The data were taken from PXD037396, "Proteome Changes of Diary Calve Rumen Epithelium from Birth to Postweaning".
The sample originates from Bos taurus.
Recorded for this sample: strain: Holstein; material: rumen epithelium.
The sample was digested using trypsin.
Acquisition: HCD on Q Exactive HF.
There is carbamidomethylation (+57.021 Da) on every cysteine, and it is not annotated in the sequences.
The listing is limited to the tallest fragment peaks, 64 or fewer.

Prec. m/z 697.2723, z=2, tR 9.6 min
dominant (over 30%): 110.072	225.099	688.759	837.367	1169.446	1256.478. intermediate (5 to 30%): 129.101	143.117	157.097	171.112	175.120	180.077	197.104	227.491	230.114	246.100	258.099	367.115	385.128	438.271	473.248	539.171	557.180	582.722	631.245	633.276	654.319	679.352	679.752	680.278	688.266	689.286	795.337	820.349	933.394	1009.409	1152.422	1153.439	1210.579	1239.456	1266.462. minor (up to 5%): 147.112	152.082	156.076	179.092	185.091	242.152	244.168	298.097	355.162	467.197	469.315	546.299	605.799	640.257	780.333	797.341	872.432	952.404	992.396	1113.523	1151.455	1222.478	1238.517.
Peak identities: imm. H = 110.072, a2 = 197.104, b2 = 225.099, y2 = 230.114, b3-H2O = 367.115, b3 = 385.128, y4 = 473.248, b5-H2O = 539.171, b5 = 557.180, b10++ = 582.722, b11++ = 631.245, y5 = 633.276, precursor-H2O++ = 688.266, precursor-NH3++ = 688.759, y7-NH3 = 820.349, y7 = 837.367, y8 = 952.404, y9-NH3 = 992.396, y9 = 1009.409, y10-NH3 = 1152.422, y10 = 1169.446, y11-NH3 = 1239.456, y11 = 1256.478
Interpretation: HSCGDGFCSRPN, probability 99%
Modifications: only the fixed ones
Chemical formula: C54H80N20O20S2
Calculated mass: 1392.5299 Da
Mass error: +0.1 ppm
Bond coverage: 9 of 11
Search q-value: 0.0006
Protein match: Fibrillin-1 (FBN1, P98133)
Species: Bos taurus
Precursor neutral mass: 1392.530 Da
Residues whose order the peaks leave open: G6-F7, S9-R10